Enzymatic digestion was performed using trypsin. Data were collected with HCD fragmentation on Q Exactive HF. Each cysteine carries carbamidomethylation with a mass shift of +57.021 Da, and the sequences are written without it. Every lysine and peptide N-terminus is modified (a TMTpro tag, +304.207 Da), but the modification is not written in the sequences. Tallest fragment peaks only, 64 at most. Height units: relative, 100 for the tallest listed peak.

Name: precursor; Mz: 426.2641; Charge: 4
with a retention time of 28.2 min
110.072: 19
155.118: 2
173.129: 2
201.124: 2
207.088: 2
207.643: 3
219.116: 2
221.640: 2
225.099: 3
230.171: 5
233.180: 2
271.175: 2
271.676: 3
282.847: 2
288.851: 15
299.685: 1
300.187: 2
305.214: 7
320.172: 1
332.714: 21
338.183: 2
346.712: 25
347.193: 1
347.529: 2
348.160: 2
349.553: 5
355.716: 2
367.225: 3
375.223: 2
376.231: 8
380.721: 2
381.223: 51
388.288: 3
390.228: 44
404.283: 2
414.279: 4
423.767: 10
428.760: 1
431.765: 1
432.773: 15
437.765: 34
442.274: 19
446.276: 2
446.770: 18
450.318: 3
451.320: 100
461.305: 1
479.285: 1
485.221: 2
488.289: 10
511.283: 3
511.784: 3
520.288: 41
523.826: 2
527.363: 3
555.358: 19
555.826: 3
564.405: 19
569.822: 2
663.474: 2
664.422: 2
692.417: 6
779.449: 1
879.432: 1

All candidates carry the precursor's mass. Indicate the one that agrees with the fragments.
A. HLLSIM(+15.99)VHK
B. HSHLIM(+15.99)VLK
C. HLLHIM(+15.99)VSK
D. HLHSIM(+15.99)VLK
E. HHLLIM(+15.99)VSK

D, peptide HLHSIM(+15.99)VLK.

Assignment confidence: 0.99
Explained peaks:
110.072  imm. H
173.129  SI-CO internal
201.124  SI internal
207.088  HS-H2O internal
221.640  b1^2+
225.099  HS internal
305.214  cleaved tag
320.172  LHS-H2O internal
338.183  LHS internal
346.712  b3^2+
347.193  b6^3+
348.160  SIM(+15.99) internal
381.223  b4-H2O^2+
390.228  b4^2+
414.279  a1
437.765  b5-H2O^2+
442.274  b1
446.770  b5^2+
451.320  y1
485.221  HSIM(+15.99) internal
511.283  b6-H2O^2+
511.784  b6-H2O^2+ isotope
520.288  b6^2+
527.363  a2
555.358  b2
564.405  y2
569.822  b7^2+
663.474  y3
664.422  a3
692.417  b3
779.449  b4